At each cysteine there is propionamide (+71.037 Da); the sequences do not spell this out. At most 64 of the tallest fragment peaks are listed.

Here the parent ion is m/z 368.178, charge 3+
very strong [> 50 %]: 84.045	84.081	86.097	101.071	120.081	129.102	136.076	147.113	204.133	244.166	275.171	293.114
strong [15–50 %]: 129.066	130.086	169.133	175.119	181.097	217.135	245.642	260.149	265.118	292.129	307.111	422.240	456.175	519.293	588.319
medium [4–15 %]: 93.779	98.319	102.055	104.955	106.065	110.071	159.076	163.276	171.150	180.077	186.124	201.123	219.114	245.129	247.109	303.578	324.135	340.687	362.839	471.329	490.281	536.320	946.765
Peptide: YEYQPFAGK (confidence 0.99)
Modifications: none | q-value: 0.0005 | Protein match: WD repeat-containing protein 1 (WDR1, Q2KJH4) | Residues: 96-104 | Organism: Bos taurus | Neutral mass: 1101.512 Da | Order not fixed by the main ion series: Y1-E2
Fragment ions: 84.045 immonium E-H2O; 84.081 immonium K-NH3; 101.071 immonium Q; 102.055 immonium E; 120.081 immonium F; 129.066 internal AG; 129.102 y1-H2O; 130.086 y1-NH3; 136.076 immonium Y; 147.113 y1; 186.124 y2-H2O; 204.133 y2; 217.135 internal PF-CO; 219.114 internal FA; 245.129 internal PF; 260.149 y5++; 265.118 a2; 275.171 y3; 292.129 internal YQ; 293.114 b2; 422.240 y4; 456.175 b3; 519.293 y5

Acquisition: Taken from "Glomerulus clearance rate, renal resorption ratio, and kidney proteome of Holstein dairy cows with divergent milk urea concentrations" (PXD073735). The sample material stems from Bos taurus. Kidney cortex and medulla powder was lysed, separated by SDS-PAGE, and each lane cut into 10 slices for in-gel trypsin digestion. Peptides were run on EASY-nLC 1200 C18 nanoLC with a Q Exactive HF Orbitrap; slice data merged per animal. Recorded for this sample: strain: German Holstein; material: kidney cortex and medulla; medium: total mixed ration, 15% crude protein. The peptides come from proteins digested with trypsin. The instrument in this experiment was Q Exactive HF.